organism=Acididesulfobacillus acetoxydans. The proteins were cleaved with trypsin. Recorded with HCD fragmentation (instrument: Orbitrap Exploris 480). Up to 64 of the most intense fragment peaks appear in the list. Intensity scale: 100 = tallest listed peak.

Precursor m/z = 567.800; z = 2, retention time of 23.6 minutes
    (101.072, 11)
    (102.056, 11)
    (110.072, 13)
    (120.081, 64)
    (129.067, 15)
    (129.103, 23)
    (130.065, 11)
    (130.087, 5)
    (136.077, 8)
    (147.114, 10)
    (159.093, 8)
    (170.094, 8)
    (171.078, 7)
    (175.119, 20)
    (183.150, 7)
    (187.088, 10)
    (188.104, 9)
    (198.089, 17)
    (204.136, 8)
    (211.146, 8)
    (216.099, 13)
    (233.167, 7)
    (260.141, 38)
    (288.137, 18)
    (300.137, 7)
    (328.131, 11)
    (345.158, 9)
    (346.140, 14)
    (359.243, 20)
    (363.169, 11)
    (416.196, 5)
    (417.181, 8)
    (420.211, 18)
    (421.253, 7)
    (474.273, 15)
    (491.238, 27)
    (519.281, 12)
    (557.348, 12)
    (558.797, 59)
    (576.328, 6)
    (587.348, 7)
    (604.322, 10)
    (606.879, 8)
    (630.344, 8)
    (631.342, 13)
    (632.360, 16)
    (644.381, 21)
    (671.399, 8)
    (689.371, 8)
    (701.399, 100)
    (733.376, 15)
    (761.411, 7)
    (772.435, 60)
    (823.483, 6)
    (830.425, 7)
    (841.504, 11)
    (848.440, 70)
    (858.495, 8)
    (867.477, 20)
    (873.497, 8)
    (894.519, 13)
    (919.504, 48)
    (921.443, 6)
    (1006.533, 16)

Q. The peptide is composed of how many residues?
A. 11 residues in total.

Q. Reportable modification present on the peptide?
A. No, there is none to report.

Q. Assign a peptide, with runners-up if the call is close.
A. QSFAGGLDAIR (prob. 99%)

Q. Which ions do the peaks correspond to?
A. 101.072: a1, 120.081: imm F, 129.067: int. AG, 175.119: y1, 188.104: a2, 198.089: b2-H2O, 216.099: b2, 345.158: b3-H2O, 346.140: b3-NH3, 359.243: y3, 363.169: b3, 416.196: b4-H2O, 417.181: b4-NH3, 474.273: y4, 558.797: p-H2O(2+), 587.348: y5, 644.381: y6, 701.399: y7, 772.435: y8, 919.504: y9, 1006.533: y10
Another precursor seems to contribute: TWSELVTDGK (2+), giving 147.114: y1, 204.136: y2, 288.137: b2, 420.211: y4, 519.281: y5, 761.411: y7, 848.440: y8